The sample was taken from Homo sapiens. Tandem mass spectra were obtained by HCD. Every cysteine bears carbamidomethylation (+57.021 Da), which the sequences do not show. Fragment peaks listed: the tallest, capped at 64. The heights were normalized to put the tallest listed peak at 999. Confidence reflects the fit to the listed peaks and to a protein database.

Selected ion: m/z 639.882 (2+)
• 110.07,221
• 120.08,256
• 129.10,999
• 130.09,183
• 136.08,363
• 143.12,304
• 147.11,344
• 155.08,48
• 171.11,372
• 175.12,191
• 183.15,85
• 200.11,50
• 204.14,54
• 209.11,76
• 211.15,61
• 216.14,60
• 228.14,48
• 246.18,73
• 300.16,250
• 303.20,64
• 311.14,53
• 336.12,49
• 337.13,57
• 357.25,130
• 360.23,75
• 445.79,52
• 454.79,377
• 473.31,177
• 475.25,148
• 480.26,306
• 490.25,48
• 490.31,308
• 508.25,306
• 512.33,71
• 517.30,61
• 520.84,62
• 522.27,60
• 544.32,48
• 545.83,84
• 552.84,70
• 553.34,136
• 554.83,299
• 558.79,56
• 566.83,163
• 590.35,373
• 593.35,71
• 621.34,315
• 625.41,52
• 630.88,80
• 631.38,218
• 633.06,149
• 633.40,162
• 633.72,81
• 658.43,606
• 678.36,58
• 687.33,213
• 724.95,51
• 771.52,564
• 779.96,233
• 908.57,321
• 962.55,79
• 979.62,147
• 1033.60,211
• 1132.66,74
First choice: VAEAHLGKLNVK
Reliability: very strong, 99%
Modifications: none; Theoretical neutral mass: 1277.7456 Da; Bond coverage: 11 of 11; Protein's organism: Homo sapiens; Measured neutral mass: 1277.749 Da
Annotated peaks:
- 147.11: y1 +K
- 246.18: y2 +V
- 360.23: y3 +N
- 473.31: y4 +L
- 658.43: y6 +GK
- 771.52: y7 +L
- 908.57: y8 +H
- 454.79: y8^2
- 979.62: y9 +A
- 490.31: y9^2
- 554.83: y10^2 +E
- 590.35: y11^2 +A
- 171.11: b2 +VA
- 300.16: b3 +E
- 508.25: b5 +AH
- 621.34: b6 +L
- 678.36: b7 +G
- 1033.60: b10 +KLN
- 517.30: b10^2
- 1132.66: b11 +V
- 566.83: b11^2
- 129.10: y1-18
- 130.09: y1-17
- 545.83: y10-18^2
- 490.25: b5-18
- 143.12: a2
- 480.26: a5
- 630.88: prec-18^2
- 631.38: prec-17^2
- 209.11: internal AH
- 228.14: internal LN
- 110.07: immonium H